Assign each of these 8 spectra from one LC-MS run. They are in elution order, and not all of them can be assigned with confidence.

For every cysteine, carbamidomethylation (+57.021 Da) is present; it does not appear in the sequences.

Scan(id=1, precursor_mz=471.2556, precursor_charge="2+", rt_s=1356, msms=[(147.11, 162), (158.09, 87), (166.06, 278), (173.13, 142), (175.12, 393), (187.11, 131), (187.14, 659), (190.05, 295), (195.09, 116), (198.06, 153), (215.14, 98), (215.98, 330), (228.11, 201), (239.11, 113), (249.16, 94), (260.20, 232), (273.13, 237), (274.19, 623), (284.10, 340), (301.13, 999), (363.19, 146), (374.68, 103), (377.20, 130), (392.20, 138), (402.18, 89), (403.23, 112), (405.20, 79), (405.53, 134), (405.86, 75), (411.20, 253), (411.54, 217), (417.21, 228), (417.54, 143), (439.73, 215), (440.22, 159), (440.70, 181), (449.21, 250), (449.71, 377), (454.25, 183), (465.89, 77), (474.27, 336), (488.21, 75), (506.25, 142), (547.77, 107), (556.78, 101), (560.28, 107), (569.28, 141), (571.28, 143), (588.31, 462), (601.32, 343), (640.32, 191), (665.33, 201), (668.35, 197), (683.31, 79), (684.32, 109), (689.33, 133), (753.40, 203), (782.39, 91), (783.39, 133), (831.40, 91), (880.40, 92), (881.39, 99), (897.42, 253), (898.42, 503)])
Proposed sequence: no confident match

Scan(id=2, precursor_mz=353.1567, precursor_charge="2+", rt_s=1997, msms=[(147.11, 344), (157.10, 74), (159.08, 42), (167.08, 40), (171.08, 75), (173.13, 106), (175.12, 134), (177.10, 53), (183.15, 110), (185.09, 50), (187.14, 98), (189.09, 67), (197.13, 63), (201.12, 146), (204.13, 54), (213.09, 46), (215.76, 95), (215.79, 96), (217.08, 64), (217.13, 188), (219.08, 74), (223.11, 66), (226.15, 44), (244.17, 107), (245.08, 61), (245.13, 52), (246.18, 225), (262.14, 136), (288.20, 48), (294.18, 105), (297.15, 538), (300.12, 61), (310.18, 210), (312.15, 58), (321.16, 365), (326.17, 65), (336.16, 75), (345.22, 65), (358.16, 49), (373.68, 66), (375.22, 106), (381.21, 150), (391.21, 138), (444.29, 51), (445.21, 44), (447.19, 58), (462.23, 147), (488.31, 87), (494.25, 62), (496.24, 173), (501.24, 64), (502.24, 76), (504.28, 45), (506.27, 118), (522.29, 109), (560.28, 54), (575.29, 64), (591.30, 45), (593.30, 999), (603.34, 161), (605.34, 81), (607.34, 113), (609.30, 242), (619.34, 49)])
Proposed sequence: unidentified

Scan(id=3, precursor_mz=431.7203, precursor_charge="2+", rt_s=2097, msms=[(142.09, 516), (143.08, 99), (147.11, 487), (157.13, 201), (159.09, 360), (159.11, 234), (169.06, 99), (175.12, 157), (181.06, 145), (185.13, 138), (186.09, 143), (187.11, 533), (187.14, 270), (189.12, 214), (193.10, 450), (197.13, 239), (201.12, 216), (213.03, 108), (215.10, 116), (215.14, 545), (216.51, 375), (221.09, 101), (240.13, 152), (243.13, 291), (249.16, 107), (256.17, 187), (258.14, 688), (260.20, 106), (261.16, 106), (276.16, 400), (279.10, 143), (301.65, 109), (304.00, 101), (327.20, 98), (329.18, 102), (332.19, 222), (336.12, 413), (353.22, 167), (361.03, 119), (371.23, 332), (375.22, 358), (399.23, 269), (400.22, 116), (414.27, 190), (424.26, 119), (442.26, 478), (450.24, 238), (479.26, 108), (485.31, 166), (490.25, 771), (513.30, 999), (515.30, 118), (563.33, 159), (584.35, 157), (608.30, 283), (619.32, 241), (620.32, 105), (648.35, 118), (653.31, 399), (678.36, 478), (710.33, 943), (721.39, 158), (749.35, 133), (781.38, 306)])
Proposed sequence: unknown

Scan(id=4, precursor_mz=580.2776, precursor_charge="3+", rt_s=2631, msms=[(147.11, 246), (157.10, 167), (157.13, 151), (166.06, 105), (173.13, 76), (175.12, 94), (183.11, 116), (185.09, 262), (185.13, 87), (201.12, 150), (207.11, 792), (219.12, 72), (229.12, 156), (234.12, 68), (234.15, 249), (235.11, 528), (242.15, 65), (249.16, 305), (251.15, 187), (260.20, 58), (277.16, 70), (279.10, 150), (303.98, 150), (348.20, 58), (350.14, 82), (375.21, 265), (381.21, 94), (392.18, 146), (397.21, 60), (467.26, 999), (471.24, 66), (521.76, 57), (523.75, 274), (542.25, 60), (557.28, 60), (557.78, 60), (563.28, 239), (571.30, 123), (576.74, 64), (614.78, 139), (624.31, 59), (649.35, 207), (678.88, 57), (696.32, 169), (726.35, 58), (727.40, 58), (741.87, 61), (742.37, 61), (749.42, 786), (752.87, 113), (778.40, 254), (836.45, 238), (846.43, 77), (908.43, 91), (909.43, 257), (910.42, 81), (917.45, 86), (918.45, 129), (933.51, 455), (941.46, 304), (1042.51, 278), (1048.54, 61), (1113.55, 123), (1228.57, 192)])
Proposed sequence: no confident match

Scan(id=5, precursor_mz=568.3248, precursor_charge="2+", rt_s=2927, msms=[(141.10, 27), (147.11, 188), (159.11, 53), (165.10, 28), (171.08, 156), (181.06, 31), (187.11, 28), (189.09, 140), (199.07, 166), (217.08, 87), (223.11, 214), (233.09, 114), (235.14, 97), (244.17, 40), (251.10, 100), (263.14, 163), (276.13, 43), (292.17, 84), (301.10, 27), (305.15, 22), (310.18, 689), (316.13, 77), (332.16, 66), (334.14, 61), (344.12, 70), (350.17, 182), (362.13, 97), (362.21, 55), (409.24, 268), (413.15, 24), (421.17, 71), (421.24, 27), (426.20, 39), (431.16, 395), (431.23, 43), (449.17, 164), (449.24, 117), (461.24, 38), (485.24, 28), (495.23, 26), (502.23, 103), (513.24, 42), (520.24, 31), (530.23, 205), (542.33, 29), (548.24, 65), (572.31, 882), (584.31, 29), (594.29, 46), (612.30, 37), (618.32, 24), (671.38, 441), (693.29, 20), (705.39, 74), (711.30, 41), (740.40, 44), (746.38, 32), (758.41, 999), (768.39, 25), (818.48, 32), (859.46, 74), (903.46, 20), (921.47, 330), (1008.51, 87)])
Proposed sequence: no peptide assigned
Several fragments fit a peptide of similar m/z: ESYSVYVYK, charge 2, m/z 569.28; its peaks: y1 147.11, b2 217.08, y2 310.18, y3 409.24, y4 572.31, y5 671.38, y6 758.41, y7 921.47, y8 1008.51

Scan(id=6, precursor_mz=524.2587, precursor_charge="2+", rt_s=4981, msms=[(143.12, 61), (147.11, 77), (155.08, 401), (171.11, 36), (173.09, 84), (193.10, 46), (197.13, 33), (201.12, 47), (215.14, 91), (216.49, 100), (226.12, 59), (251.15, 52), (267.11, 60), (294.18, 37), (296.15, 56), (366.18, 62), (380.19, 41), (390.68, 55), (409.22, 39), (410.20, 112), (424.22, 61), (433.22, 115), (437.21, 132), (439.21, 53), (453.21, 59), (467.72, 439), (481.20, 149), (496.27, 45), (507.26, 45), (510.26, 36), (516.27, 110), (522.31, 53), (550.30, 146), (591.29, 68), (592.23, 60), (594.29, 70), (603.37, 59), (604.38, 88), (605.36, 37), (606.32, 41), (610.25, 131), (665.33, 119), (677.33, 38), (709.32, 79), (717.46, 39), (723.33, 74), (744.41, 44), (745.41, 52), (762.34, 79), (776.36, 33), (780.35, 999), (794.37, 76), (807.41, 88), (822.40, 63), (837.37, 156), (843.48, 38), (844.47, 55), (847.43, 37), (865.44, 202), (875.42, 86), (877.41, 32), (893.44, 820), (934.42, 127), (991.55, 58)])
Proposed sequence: no confident match

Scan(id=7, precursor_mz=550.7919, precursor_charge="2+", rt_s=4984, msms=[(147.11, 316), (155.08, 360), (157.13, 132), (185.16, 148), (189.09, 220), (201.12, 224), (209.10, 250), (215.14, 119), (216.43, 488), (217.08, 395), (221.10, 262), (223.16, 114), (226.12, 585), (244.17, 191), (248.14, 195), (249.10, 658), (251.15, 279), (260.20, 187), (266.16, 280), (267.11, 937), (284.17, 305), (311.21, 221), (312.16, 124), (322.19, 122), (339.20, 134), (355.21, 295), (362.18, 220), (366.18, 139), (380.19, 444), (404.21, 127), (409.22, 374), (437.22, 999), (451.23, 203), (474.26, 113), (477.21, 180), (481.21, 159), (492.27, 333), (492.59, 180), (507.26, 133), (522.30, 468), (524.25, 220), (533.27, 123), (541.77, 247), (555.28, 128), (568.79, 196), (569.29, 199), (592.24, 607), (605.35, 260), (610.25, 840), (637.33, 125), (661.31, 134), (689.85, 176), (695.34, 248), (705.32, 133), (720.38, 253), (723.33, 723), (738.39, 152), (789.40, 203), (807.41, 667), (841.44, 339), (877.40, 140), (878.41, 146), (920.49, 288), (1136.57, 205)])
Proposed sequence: no reliable match

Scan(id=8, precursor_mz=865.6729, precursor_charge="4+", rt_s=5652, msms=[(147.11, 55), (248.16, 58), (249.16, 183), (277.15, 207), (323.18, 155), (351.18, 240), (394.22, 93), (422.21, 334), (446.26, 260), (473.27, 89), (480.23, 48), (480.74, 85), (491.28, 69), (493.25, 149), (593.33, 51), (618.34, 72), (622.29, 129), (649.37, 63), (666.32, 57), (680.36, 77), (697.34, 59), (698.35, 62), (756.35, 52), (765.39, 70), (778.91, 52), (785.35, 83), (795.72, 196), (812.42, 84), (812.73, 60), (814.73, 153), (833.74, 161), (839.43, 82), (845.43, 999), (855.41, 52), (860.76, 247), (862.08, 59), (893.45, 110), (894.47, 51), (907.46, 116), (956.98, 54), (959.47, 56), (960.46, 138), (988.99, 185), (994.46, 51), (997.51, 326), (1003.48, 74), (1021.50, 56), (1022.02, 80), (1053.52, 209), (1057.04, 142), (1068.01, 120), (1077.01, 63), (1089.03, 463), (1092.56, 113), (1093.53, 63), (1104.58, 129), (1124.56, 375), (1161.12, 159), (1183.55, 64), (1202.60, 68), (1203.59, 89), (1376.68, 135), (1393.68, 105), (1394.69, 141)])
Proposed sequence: no peptide assigned
Several fragments fit a peptide of similar m/z: IYITLPGVHQVPAESVQVNFTER, charge 3, m/z 866.46; its peaks: b2 277.15, b4 491.28, y5 666.32, y6 765.39, y7 893.45, y12 1376.68

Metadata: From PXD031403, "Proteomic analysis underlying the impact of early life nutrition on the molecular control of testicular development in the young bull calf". Organism(s): Bos taurus. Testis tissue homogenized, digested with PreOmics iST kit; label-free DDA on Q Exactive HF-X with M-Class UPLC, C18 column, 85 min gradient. Conditions of this sample: material: testes parenchyma. Protein cleavage by trypsin. Ion dissociation was performed by HCD.